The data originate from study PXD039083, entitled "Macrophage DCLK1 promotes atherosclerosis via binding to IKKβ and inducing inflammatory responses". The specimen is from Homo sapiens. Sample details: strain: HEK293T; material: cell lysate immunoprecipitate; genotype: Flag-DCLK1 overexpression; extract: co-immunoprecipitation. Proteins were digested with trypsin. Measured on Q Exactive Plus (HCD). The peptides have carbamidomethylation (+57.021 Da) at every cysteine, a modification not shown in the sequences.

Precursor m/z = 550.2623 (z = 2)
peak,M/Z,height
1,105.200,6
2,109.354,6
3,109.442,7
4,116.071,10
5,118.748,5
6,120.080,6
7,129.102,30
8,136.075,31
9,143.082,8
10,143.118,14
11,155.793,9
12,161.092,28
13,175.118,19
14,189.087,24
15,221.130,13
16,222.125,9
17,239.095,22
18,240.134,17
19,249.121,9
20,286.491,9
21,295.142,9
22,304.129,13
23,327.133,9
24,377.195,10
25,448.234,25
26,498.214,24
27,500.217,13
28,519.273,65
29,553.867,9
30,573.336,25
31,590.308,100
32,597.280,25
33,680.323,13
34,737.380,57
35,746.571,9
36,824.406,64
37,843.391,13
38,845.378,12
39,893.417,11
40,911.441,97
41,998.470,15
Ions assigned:
175.118  y_1
377.195  y_3
448.234  y_4
519.273  y_5
590.308  y_6
737.380  y_7
824.406  y_8
911.441  y_9
998.470  y_10
189.087  b_2
893.417  y_9-H2O
161.092  a_2
143.082  AA internal
120.080  immonium F
Ranking:
  TSSSFAAAMAR - 0.99
Calculated monoisotopic mass: 1098.5128 Da; Share of listed intensity explained: 59%; Bonds covered: 9 of 10; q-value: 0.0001; From protein: Multifunctional protein CAD (CAD, P27708); Residues: 1976-1986; Measured neutral mass: 1098.510 Da; Order taken from the database: M9-A10